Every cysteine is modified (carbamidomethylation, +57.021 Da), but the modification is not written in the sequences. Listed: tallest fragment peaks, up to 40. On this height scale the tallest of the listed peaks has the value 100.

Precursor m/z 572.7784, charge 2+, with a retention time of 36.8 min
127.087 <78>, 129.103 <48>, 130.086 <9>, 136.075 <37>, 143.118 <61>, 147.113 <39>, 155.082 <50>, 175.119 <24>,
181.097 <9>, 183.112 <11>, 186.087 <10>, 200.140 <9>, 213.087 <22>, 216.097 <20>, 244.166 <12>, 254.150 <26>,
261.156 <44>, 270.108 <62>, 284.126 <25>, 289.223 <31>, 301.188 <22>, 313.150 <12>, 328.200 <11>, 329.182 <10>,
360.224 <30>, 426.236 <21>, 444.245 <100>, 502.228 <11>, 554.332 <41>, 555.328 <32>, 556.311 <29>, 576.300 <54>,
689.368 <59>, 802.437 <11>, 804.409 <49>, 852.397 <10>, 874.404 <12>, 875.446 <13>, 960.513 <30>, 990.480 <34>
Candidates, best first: {"GPDADISEVGGK": "99%"}
Modifications: none; Elemental formula: C47H77N13O20; Theoretical neutral mass: 1143.5408 Da; Precursor mass error: +1.3 ppm; Cleavages seen: 7 of 11; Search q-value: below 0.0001; Neutral mass: 1143.542 Da
Labelled peaks: 127.087 is a2, 270.108 is b3, 576.300 is y6, 155.082 is b2, 804.409 is y8, 129.103 is y1-H2O, 261.156 is y3, 147.113 is y1, 990.480 is y10, 360.224 is y4, 284.126 is int(PDA), 875.446 is y9, 130.086 is y1-NH3

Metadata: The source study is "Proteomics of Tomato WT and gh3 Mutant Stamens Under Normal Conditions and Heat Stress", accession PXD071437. organism=Solanum lycopersicum. enzyme=trypsin. Run on Q Exactive.